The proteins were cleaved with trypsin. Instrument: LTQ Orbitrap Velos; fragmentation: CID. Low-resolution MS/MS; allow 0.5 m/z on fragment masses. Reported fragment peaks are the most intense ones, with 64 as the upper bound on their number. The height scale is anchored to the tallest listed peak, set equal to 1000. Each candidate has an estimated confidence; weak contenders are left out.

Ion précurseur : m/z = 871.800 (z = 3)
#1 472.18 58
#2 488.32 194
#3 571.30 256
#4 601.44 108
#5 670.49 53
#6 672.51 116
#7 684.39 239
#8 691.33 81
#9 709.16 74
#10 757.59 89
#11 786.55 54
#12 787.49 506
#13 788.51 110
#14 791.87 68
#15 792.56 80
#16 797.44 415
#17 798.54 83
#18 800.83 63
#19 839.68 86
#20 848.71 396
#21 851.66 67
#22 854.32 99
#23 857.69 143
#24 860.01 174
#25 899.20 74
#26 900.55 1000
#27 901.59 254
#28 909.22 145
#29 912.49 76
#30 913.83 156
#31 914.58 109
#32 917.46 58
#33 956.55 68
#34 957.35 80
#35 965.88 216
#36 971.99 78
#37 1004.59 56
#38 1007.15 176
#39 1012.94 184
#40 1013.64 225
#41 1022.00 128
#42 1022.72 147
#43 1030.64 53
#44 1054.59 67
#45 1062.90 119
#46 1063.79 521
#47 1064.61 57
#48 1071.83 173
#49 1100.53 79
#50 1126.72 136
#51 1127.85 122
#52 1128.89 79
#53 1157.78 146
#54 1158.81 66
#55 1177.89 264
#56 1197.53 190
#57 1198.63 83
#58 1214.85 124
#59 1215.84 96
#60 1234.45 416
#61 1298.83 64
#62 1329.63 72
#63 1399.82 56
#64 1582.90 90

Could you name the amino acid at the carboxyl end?
K = lysine.

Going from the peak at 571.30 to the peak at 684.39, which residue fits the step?
With a residue mass of 113.08, leucine or isoleucine (L/I) matches the gap of 113.09.

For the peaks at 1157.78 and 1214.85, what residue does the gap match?
A gap of 57.07 fits glycine (G), residue mass 57.02.

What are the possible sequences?
1. AGDEVVLLDDVATTGGSLIDAIEVLK: 99%

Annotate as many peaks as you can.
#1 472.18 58 b5
#2 488.32 194 y4
#3 571.30 256 b6
#4 601.44 108 y5
#5 670.49 53 ?
#6 672.51 116 y6
#7 684.39 239 b7
#8 691.33 81 b14-18^2
#9 709.16 74 y14^2
#10 757.59 89 b16^2
#11 786.55 54 ?
#12 787.49 506 y7
#13 788.51 110 y7 13C
#14 791.87 68 b17-18^2
#15 792.56 80 ?
#16 797.44 415 b8
#17 798.54 83 b8 13C
#18 800.83 63 b17^2
#19 839.68 86 ?
#20 848.71 396 b18-18^2
#21 851.66 67 y17^2
#22 854.32 99 ?
#23 857.69 143 b18^2
#24 860.01 174 ?
#25 899.20 74 ?
#26 900.55 1000 y8
#27 901.59 254 y8 13C
#28 909.22 145 y18^2
#29 912.49 76 b9
#30 913.83 156 ?
#31 914.58 109 ?
#32 917.46 58 ?
#33 956.55 68 y19-18^2
#34 957.35 80 ?
#35 965.88 216 y19^2
#36 971.99 78 ?
#37 1004.59 56 ?
#38 1007.15 176 b21^2
#39 1012.94 184 ?
#40 1013.64 225 y9
#41 1022.00 128 y20^2
#42 1022.72 147 ?
#43 1030.64 53 ?
#44 1054.59 67 b22-18^2
#45 1062.90 119 ?
#46 1063.79 521 b22^2
#47 1064.61 57 ?
#48 1071.83 173 y21^2
#49 1100.53 79 y10
#50 1126.72 136 b11
#51 1127.85 122 b11 13C
#52 1128.89 79 ?
#53 1157.78 146 y11
#54 1158.81 66 y11 13C
#55 1177.89 264 b24^2
#56 1197.53 190 b12
#57 1198.63 83 b12 13C
#58 1214.85 124 y12
#59 1215.84 96 y12 13C
#60 1234.45 416 b25^2
#61 1298.83 64 ?
#62 1329.63 72 ?
#63 1399.82 56 ?
#64 1582.90 90 ?

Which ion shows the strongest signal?
The identity of the m/z 900.55 peak is y8: the last 8 residues (IDAIEVLK), charge 1+.

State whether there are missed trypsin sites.
Zero missed sites.

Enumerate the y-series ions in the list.
y4, y5, y6, y7, y8, y9, y10, y11, y12, y14, y17, y18, y19, y20 and y21.